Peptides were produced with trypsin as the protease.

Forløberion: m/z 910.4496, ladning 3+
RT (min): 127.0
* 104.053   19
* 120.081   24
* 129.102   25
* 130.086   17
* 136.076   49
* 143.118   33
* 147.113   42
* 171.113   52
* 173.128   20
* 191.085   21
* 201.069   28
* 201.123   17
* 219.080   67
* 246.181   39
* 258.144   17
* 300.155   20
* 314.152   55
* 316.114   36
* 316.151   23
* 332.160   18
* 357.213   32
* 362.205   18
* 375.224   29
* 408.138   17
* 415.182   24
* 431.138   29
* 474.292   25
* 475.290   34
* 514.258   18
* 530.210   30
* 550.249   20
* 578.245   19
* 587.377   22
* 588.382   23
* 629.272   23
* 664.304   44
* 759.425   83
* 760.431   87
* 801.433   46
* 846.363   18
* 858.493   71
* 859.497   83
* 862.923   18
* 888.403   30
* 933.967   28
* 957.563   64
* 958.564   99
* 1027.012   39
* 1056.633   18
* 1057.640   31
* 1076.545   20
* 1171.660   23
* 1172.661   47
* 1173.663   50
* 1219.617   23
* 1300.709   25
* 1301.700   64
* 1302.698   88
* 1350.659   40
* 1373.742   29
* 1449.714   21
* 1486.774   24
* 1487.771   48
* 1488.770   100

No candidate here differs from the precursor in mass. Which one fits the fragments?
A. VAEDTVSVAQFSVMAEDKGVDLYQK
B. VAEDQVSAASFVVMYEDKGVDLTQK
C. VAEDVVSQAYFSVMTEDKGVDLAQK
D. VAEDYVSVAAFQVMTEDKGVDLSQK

D = VAEDYVSVAAFQVMTEDKGVDLSQK.

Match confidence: 99%
Annotation:
104.053,immonium M
120.081,immonium F
129.102,y1-H2O
130.086,y1-NH3
136.076,immonium Y
143.118,a2
147.113,y1
171.113,b2
258.144,y2-NH3
300.155,b3
316.114,internal-AED
316.151,internal-DLS
357.213,internal-VSVA
362.205,y3
408.138,internal-EDY
415.182,b4
475.290,y4
550.249,a5
578.245,b5
862.923,y15²⁺
933.967,y17²⁺
1027.012,y19²⁺
1076.545,y20²⁺
1219.617,y11
1350.659,y12
1449.714,y13
Looks chimeric with: MSINAEDVVVGDLVEVK [z=2] - b2 219.080, y2 246.181, y3 375.224, y4 474.292, y5 587.377, y7 759.425, y8 858.493, y9 957.563, y10 1056.633, y11 1171.660